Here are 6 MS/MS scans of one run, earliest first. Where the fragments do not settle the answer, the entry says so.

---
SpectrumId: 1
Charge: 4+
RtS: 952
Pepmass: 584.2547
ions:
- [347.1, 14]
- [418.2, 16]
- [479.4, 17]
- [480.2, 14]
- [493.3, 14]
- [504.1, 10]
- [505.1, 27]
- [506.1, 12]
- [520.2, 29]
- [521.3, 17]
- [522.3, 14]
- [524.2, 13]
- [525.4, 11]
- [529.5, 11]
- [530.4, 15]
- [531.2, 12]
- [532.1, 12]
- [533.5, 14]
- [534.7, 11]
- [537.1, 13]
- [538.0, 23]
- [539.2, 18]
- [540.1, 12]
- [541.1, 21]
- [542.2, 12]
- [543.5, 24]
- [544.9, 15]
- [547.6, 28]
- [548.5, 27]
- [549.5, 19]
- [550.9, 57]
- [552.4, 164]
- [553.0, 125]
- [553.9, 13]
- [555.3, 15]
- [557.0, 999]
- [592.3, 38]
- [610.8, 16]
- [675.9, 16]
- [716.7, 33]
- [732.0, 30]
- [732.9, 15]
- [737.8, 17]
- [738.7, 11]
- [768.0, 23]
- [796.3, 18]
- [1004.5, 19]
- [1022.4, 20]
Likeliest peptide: unknown

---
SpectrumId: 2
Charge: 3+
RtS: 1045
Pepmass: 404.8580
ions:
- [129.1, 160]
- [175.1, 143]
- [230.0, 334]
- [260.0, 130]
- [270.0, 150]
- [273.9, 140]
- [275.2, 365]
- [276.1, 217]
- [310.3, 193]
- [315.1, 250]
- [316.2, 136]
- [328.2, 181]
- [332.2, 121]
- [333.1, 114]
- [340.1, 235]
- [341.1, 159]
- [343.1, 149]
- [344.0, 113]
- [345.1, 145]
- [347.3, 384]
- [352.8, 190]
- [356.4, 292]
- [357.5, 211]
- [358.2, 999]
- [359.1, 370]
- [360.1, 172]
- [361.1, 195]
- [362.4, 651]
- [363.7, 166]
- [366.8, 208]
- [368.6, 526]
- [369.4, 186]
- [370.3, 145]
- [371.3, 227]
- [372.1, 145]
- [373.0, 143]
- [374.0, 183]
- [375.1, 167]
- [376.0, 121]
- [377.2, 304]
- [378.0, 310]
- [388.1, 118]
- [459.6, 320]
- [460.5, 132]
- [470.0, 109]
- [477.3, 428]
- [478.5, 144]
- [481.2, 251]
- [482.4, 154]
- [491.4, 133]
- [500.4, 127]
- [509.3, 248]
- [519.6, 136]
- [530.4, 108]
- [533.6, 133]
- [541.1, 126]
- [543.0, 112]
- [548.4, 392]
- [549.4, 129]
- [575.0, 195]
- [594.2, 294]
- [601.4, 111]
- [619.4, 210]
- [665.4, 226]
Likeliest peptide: M(+15.99)M(+15.99)DALAASDKK (confidence 99%)
Annotated peaks:
y4	477.3
y5 +A	548.4
y6 +A	619.4
y6^2+	310.3
y7^2+ +L	366.8
y9^2+ +DA	459.6
b4	481.2
b5 +L	594.2
b6 +A	665.4
b7^2+ +A	368.6
b9^2+ +SD	470.0
y1-18	129.1
y2 or y5^2+	275.2
y4 isotope	478.5
y5 isotope	549.4

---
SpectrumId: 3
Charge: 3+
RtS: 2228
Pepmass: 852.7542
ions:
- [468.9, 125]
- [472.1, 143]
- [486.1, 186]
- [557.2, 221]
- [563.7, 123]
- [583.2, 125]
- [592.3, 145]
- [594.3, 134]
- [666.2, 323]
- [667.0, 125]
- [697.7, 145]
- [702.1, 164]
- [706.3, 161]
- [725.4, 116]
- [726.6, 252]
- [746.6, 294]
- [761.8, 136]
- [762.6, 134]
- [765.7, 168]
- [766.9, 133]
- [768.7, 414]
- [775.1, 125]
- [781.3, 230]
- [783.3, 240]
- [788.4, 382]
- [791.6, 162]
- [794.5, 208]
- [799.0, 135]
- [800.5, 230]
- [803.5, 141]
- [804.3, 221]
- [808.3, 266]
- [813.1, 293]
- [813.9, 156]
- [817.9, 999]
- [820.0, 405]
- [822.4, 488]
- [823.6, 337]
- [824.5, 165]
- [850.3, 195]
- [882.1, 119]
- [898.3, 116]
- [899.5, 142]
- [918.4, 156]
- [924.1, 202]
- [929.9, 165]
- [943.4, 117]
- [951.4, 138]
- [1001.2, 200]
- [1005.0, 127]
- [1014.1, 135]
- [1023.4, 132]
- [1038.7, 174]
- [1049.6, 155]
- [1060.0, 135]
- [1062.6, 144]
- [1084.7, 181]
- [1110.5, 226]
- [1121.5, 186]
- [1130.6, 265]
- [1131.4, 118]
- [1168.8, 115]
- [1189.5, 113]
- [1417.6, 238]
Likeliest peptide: unknown

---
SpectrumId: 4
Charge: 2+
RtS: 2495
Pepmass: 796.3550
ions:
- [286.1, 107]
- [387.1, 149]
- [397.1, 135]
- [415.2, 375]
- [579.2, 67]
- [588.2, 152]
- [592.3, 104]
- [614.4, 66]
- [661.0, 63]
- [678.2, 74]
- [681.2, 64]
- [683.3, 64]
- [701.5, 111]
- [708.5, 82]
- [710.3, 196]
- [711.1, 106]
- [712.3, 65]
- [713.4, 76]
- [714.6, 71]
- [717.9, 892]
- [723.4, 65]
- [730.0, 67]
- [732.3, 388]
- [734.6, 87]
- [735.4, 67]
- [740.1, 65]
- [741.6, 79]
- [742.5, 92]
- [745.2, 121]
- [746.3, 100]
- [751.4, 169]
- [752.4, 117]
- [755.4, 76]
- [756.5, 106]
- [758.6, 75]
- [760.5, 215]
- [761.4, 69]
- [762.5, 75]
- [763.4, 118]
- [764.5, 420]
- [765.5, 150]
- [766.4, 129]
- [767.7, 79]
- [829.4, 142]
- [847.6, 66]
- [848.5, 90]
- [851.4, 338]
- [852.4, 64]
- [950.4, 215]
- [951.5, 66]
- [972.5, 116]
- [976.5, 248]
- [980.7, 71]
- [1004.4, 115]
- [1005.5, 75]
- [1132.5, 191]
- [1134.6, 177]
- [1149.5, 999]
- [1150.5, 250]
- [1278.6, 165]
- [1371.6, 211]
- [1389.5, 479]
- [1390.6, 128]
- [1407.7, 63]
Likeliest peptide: no confident match

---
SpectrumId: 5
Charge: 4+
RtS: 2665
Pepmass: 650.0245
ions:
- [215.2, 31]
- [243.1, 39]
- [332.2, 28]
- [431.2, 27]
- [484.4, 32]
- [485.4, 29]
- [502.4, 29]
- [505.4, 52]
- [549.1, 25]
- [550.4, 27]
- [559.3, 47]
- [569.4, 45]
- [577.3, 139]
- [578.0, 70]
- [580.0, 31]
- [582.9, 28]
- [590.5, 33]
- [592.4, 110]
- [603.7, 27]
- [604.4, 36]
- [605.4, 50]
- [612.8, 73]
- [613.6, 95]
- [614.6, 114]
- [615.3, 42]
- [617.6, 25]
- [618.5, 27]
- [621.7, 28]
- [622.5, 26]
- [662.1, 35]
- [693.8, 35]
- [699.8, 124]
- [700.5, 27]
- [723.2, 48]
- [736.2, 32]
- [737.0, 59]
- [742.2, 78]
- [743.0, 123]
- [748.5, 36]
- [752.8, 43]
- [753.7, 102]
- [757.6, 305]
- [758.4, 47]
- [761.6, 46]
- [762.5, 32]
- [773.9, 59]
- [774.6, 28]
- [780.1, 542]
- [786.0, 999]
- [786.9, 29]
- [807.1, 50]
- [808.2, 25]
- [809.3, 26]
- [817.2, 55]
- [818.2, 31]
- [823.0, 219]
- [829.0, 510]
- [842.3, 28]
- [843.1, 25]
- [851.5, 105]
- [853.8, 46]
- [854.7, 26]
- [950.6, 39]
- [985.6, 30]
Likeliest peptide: unknown

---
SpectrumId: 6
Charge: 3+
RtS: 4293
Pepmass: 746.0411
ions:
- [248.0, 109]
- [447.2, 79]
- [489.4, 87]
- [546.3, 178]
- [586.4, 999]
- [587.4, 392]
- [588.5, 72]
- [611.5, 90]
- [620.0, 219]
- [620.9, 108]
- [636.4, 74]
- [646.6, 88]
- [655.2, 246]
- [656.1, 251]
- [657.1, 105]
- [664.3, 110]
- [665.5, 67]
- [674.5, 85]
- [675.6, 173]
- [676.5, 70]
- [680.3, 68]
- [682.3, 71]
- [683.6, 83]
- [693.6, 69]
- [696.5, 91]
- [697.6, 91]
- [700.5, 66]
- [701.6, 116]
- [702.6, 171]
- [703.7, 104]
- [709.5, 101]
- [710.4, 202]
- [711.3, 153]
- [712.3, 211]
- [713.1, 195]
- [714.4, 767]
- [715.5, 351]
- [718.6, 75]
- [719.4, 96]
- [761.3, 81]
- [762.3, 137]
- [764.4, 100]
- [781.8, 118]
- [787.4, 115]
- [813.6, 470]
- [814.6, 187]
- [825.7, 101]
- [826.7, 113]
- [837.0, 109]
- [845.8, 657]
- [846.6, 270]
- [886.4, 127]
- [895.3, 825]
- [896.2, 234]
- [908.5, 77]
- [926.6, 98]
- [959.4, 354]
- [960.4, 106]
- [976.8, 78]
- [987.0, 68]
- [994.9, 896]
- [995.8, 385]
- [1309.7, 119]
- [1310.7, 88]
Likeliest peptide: VLNDLSATSENPFSSSPNTKK (confidence 80%)
Annotated peaks:
y6	674.5
y7 +S	761.3
y13^2+	712.3
y19^3+	675.6
b16^2+	825.7
b7-17	696.5

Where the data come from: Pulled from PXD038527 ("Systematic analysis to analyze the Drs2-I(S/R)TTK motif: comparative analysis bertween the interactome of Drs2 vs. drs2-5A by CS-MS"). Source species: Saccharomyces cerevisiae. Cryogenic lysis, DSSO crosslinking, GFP-Trap pull-down with stringent urea washes, on-bead reduction, alkylation and trypsin digestion, desalting; nanoLC C18 reversed-phase on LTQ-Orbitrap Velos Pro, positive mode, DDA top-20 CID. Sample details: material: cells; treatment: DSSO crosslinking 2.5 mM; extract: GFP-Trap pull-down. Digestion was done with trypsin. These are CID spectra acquired on LTQ Orbitrap Velos. Fragment tolerance: 0.5 m/z.